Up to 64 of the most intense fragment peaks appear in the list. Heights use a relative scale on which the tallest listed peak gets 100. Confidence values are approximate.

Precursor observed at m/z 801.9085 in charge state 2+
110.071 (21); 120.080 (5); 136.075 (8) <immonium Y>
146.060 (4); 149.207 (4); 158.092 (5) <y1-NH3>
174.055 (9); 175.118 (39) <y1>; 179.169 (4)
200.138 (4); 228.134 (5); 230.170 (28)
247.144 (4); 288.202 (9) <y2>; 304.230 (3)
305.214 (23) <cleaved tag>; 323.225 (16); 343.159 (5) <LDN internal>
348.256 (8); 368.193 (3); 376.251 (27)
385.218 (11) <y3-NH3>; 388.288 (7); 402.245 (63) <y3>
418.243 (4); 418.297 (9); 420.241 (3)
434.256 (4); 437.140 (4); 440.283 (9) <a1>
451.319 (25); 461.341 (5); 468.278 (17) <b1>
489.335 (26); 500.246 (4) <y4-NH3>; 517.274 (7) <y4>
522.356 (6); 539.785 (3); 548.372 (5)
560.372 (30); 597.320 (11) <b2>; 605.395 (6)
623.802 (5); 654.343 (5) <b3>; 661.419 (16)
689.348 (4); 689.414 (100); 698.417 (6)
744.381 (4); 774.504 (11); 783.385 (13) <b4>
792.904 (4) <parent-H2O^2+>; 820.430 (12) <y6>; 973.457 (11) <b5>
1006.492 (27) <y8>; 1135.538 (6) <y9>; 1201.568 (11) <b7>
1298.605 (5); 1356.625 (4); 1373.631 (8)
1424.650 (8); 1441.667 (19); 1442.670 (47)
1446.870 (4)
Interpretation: [TMTpro]-YEGEW[Trp->Kynurenin]LDNLR [90%]
Monoisotopic mass: 1601.8010 Da
Intensity explained: 37%
Bonds covered: 9 of 9
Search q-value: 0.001
Species: Mus musculus
Observed mass: 1601.802 Da
Residues whose order the peaks leave open: none

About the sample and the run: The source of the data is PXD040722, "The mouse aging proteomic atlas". The origin of the sample is Mus musculus. Sample conditions: strain: C57BL/6J; genotype: wild type; mixed in run: ages 6, 15, 24 and 30 months. Protein cleavage by trypsin. The mass spectrometer used for acquisition was Orbitrap Fusion Lumos.